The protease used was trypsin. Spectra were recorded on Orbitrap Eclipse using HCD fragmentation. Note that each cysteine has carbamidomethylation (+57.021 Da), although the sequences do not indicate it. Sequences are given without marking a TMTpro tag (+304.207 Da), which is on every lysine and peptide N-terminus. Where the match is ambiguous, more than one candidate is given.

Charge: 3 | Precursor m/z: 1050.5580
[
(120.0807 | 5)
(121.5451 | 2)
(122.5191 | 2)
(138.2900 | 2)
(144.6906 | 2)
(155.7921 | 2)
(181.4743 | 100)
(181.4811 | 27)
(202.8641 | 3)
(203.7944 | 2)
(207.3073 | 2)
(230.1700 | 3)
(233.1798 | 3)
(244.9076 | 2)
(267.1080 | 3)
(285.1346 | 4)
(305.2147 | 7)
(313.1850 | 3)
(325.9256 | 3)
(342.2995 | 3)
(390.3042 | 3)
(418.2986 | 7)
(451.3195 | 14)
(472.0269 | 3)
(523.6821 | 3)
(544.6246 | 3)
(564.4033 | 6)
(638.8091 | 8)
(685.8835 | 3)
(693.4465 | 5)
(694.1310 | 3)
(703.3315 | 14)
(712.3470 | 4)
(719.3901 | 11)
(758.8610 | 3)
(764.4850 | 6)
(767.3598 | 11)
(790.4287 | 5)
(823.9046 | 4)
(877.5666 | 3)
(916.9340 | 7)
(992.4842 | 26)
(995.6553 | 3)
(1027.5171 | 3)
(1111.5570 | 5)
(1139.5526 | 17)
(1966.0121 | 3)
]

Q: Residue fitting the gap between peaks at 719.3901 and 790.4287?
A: The separation is 71.0386, consistent with alanine (A) at residue mass 71.0371.

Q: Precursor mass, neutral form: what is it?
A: 3148.652 Da, i.e. (m/z − 1.00728) × 3.

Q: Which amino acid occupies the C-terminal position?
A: The residue is lysine (K).

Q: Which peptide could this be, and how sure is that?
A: LEGDASDFHEQIADLQAQIAELK
Posterior probability: 99%

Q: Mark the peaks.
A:
| m/z | ion |
|---|---|
| 992.48 | b7 |
| 1139.55 | b8 |
| 451.32 | y1 |
| 703.33 | b10++ |
| 767.36 | b11++ |
| 719.39 | b4 |
| 638.81 | b9++ |
| 305.21 | cleaved tag |
| 916.93 | b14++ |
| 418.30 | b1 |
| 564.40 | y2 |
| 764.49 | y4 |
| 790.43 | b5 |
| 693.45 | y3 |
| 120.08 | Imm-F |
| 1111.56 | a8 |
| 823.90 | b12++ |
| 285.13 | FH internal |
| 390.30 | a1 |
| 267.11 | HE internal |
| 877.57 | y5 |
| 313.19 | QIA internal |

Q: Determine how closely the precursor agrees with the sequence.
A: Computed m/z 1050.5585, giving -0.5 ppm error.

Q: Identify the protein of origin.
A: Myosin-11 (MYH11, P35749, Homo sapiens), residues 1060 to 1082; the same sequence is also encoded elsewhere (other genes: 1).